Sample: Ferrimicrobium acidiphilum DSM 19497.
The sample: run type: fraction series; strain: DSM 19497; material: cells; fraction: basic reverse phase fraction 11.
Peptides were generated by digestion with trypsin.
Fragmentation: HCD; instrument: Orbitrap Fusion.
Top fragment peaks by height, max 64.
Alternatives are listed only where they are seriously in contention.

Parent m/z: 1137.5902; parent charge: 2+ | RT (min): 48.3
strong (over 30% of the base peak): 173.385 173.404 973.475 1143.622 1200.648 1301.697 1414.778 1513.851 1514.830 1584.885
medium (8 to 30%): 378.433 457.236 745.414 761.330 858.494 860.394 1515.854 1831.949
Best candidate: AMLQDMAVLTGGQ(+0.98)VIAEEVGLK
Assignment confidence: high, 85%
Alternative assignments: -
Mods: deamidation on Q13; Molecular formula: C98H168N24O33S2; Theoretical neutral mass: 2273.1647 Da; Backbone bonds with an ion: 8 of 21; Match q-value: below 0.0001; Measured neutral mass: 2273.166 Da
Explained peaks: 745.414 is y7, 858.494 is y8 +I, 1143.622 is y11 +GQ(+0.98)V, 1200.648 is y12 +G, 1301.697 is y13 +T, 1414.778 is y14 +L, 1513.851 is y15 +V, 1584.885 is y16 +A, 761.330 is b7, 860.394 is b8 +V, 973.475 is b9 +L